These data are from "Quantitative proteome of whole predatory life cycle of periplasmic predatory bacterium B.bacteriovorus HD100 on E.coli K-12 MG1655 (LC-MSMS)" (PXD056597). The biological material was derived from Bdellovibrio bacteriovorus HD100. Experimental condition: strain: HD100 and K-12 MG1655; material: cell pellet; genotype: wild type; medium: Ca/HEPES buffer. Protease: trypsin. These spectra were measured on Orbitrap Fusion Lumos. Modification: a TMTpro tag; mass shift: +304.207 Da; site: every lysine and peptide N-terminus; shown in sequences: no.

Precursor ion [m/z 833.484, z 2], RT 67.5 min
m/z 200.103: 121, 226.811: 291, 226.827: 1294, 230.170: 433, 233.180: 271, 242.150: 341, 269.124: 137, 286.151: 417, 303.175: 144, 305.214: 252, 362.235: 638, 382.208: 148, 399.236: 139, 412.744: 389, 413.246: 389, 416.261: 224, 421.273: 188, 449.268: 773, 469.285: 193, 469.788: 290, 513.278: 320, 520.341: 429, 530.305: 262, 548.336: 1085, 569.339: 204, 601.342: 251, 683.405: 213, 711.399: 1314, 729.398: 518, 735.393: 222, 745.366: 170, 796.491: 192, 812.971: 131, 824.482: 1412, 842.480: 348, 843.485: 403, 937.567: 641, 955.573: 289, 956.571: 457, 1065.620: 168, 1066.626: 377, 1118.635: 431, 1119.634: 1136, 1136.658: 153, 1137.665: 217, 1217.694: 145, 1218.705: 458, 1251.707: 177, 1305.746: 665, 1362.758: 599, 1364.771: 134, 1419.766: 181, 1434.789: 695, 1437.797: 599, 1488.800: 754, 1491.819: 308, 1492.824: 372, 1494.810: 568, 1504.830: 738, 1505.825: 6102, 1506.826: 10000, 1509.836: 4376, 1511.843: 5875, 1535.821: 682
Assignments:
- 286.151: y2-NH3
- 303.175: y2
- 305.214: intact tag
- 362.235: b1
- 399.236: y3-NH3
- 416.261: y3
- 421.273: a2
- 449.268: b2
- 513.278: y4-NH3
- 520.341: a3
- 530.305: y4
- 548.336: b3
- 601.342: y5
- 683.405: a4
- 711.399: b4
- 729.398: y6
- 796.491: a5
- 824.482: b5
- 842.480: y7
- 937.567: b6
- 955.573: y8
- 1065.620: b7
- 1118.635: y9
- 1119.634: b8-NH3
- 1136.658: b8
- 1217.694: y10
Putative peptide: GSVYLLQANIQR
How sure: near certain, 99%
Modifications: only the fixed ones; Formula: C68[13C]7H125N19[15N]2O21; Calculated mass: 1664.9534 Da; Bond coverage: 10 of 11; Species: Bdellovibrio bacteriovorus; Measured neutral mass: 1664.953 Da; Order not shown by the fragments: Q11-R12